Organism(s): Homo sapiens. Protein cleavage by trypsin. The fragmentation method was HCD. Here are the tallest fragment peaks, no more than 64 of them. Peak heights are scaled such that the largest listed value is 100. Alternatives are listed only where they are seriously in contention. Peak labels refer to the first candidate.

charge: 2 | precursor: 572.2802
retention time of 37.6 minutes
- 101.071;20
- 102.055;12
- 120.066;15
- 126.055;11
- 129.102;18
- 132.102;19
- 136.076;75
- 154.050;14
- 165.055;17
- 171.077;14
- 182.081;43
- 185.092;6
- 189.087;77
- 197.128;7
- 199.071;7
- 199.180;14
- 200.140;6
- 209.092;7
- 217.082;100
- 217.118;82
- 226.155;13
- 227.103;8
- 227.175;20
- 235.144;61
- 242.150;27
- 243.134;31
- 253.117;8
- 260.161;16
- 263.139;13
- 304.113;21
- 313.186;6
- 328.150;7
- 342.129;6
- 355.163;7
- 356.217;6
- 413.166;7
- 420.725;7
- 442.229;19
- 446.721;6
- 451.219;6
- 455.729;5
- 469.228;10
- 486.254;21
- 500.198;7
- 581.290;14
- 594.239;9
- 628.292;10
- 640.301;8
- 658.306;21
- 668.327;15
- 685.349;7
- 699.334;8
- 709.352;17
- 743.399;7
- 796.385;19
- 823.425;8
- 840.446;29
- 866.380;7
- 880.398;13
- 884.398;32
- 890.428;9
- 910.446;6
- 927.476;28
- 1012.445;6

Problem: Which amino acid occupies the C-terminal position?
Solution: Leucine or isoleucine, i.e. L/I.

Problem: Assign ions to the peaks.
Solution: y1+ (132.102) | y2+ (260.161) | y4+ (486.254) | y6+ (743.399) | y7+ (840.446) | y7++ (420.725) | y8+ (927.476) | b2+ (217.082) | b3+ (304.113) | b6+ (658.306) | b8+ (884.398) | b9+ (1012.445) | y2-H2O+ (242.150) | y2-NH3+ (243.134) | y4-NH3+ (469.228) | y7-NH3+ (823.425) | y8-NH3+ (910.446) | y8-NH3++ (455.729) | b2-H2O+ (199.071) | b6-H2O+ (640.301) | b8-H2O+ (866.380) | a2+ (189.087) | int SPK (313.186) | int PEQ (355.163) | int ESPK (442.229) | int PKEPE (581.290) | int PKEPEQ (709.352) | immonium Q (101.071) | immonium E (102.055)

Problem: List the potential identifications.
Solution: SESPKEPEQL - 99%

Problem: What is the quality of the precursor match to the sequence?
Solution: +0.3 ppm, based on a calculated m/z of 572.2800.

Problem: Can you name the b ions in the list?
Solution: b2, b3, b6, b8 and b9.

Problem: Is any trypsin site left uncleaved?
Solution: The peptide has 1, after K5.

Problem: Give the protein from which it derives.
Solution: Heterogeneous nuclear ribonucleoprotein A1 (HNRNPA1, P09651), residues 4 to 13; the same sequence is also encoded elsewhere (other genes: 1).